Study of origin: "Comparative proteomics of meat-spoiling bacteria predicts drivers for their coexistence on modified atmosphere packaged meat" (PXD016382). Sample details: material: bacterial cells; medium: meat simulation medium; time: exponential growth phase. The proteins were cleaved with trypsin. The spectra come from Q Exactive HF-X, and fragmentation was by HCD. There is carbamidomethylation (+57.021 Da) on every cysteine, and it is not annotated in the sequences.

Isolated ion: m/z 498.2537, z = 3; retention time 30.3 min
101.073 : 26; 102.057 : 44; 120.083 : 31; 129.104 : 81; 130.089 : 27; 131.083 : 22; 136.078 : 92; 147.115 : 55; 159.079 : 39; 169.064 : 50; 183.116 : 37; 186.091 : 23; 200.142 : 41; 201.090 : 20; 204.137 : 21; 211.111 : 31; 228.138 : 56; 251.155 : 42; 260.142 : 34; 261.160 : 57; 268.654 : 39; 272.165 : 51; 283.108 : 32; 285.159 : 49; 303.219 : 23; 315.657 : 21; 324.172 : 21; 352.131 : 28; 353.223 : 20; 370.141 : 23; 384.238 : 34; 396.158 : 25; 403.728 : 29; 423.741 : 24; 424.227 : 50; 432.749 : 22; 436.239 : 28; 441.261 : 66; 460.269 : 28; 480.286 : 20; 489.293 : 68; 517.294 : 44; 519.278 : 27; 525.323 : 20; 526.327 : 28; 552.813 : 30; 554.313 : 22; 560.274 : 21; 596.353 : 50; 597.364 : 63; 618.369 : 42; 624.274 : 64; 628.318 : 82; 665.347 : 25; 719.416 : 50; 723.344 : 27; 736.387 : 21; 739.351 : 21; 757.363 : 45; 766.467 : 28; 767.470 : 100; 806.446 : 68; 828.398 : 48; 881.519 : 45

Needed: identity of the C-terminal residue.
K (lysine).

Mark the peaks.
| m/z | ion |
|---|---|
| 101.073 | immonium Q |
| 102.057 | immonium E |
| 120.083 | immonium F |
| 129.104 | y1-18 |
| 130.089 | y1-17 |
| 131.083 | y2^2 |
| 136.078 | immonium Y |
| 147.115 | y1 |
| 251.155 | b2 |
| 260.142 | b5-18^2 |
| 261.160 | y2 |
| 324.172 | b6-18^2 |
| 424.227 | y3 |
| 436.239 | b4 |
| 519.278 | b5-18 |
| 628.318 | y5 |
| 665.347 | b6 |
| 736.387 | b7 |
| 739.351 | y6-18 |
| 757.363 | y6 |
| 828.398 | y7 |

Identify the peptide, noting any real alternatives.
LHGQTQAEGFYNK (secure)

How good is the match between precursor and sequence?
Taking 498.2442 as the calculated m/z, the error equals +19.2 ppm.

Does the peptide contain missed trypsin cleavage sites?
Zero.

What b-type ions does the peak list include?
b2, b4, b6 and b7.

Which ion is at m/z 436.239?
The peak at m/z 436.239 belongs to b4, i.e. the first 4 residues (LHGQ), charge 1+.